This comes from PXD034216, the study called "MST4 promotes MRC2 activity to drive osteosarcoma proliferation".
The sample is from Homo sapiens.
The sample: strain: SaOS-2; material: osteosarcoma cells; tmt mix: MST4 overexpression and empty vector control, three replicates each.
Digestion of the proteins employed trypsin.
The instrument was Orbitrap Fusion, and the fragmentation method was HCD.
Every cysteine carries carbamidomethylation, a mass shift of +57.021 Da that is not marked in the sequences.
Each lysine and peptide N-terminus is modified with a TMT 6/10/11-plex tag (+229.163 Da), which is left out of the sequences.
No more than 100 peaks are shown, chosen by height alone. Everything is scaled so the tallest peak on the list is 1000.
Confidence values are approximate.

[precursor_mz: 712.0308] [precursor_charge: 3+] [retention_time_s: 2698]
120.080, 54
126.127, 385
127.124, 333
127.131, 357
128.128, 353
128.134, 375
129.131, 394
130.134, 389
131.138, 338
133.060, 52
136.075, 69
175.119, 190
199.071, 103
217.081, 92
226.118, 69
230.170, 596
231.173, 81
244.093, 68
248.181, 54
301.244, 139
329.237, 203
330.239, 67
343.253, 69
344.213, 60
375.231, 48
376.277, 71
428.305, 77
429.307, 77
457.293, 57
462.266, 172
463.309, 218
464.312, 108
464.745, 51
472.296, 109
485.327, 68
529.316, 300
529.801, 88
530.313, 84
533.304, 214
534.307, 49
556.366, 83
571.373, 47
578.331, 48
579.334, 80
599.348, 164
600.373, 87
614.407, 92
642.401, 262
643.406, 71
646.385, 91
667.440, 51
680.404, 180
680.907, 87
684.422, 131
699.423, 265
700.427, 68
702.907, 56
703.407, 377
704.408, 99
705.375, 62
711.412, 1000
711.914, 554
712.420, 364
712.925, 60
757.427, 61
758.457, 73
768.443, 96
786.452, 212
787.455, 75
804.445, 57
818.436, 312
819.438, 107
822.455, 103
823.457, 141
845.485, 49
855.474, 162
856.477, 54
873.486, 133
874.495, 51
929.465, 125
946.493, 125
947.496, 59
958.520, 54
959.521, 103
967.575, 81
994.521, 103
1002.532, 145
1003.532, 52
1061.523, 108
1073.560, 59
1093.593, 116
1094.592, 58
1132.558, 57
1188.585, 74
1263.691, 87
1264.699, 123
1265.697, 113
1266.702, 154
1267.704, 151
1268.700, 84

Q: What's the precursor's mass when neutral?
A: The calculation (m/z − 1.00728) × 3 returns 2133.071 Da.

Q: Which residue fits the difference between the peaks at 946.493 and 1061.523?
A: Gap of 115.030 observed, consistent with residue mass 115.027 for aspartate (D).

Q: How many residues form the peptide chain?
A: 19 amino acid residues.

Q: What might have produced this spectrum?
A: LEGLGSSEADQDGLASTVR
Est. probability: 99%
Could also be: none

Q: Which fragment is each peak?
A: {"175.12": "y1", "375.23": "y3", "462.27": "y4", "533.30": "y5", "646.39": "y6", "703.41": "y7", "818.44": "y8", "946.49": "y9", "1061.52": "y10", "1132.56": "y11", "343.25": "b1", "472.30": "b2", "529.32": "b3", "642.40": "b4", "699.42": "b5", "786.45": "b6", "873.49": "b7", "1002.53": "b8", "1073.56": "b9", "1188.59": "b10", "929.47": "y9-NH3", "464.75": "y9-H2O^2+", "768.44": "b6-H2O", "855.47": "b7-H2O", "614.41": "a4", "758.46": "a6", "845.49": "a7", "199.07": "SE-H2O internal", "217.08": "SE internal", "244.09": "DQ internal", "230.17": "tag ion", "126.13": "reporter", "127.12": "reporter", "127.13": "reporter", "128.13": "reporter", "128.13": "reporter", "129.13": "reporter", "130.13": "reporter", "131.14": "reporter", "231.17": "tag ion M+1", "534.31": "y5 M+1", "643.41": "b4 M+1", "700.43": "b5 M+1", "704.41": "y7 M+1", "787.46": "b6 M+1", "819.44": "y8 M+1", "856.48": "b7-H2O M+1", "874.50": "b7 M+1", "947.50": "y9 M+1", "1003.53": "b8 M+1"}

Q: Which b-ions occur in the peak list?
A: b1, b2, b3, b4, b5, b6, b7, b8, b9 and b10.

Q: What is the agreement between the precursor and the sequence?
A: The computed m/z is 712.0324; the error is therefore -2.2 ppm.